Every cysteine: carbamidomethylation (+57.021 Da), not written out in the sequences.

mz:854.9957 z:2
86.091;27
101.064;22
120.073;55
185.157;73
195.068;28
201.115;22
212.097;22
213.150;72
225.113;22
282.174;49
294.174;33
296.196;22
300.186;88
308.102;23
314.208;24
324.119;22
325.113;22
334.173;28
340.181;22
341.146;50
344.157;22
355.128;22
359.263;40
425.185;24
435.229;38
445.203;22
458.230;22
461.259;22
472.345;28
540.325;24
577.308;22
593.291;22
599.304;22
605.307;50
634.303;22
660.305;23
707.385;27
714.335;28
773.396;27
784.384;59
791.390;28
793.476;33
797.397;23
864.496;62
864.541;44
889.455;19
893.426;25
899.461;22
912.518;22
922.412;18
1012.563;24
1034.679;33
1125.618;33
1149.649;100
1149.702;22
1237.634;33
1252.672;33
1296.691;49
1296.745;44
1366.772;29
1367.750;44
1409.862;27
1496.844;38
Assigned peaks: 282.174: b3-18 | 300.186: b3 | 359.263: y3 | 472.345: y4 | 793.476: y7 | 864.496: y8 | 1149.649: y11 | 1237.634: b12 | 1296.691: y12 | 1496.844: y14
Proposed peptide: VLSLFDGIATGYLVLK - highly likely
Theoretical neutral mass: 1707.9811 Da
Precursor error: -2.5 ppm
Explained intensity: 25%
Bond coverage: 8 of 15
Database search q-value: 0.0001
Organism: Homo sapiens

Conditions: Sample organism: Homo sapiens. Recorded for this sample: strain: induced pluripotent stem cell line 606A1, passage 46; material: cell lysate. Protein digestion was performed with trypsin. The experiment used TripleTOF 5600 as its mass spectrometer.